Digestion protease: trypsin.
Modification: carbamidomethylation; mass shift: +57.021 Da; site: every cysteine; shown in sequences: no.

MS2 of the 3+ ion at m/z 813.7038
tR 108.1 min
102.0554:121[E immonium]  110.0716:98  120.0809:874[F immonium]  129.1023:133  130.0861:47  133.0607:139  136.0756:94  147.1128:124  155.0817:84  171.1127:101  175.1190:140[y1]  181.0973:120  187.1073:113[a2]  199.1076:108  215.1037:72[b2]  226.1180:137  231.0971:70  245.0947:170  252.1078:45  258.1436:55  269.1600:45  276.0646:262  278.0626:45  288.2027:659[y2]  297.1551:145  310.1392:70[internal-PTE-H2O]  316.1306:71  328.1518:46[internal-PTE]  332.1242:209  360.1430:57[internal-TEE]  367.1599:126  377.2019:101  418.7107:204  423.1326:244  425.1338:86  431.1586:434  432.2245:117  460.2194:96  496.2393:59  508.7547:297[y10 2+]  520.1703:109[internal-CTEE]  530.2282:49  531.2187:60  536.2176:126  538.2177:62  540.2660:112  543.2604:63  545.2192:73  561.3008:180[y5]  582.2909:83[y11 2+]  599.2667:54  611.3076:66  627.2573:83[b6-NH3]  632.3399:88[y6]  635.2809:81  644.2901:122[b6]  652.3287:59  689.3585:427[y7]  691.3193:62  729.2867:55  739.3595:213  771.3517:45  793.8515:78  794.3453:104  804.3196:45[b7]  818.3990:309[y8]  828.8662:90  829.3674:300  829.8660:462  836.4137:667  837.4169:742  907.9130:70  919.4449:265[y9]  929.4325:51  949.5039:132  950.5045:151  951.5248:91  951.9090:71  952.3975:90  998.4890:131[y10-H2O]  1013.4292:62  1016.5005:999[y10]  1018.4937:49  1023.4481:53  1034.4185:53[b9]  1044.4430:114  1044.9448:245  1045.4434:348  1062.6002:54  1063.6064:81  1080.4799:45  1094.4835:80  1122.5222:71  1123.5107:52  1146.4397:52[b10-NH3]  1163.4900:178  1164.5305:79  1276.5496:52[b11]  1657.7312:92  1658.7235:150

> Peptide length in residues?
It contains 22 residues.

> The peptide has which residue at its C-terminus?
R = arginine.

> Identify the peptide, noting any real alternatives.
VDSDNLCTEEIFPTEGAGTDLR
Match probability: 0.99
Looks chimeric with: DCFIVYQGHHGDVGAPM[+15.9949]ADVILPGAAYTEK, charge 4, m/z 812.64; its peaks: y1 147.1128, b2 276.0646, y3 377.2019, b3 423.1326, b4 536.2176, y4 540.2660, y5 611.3076, y7 739.3595, y8 836.4137, y9 949.5039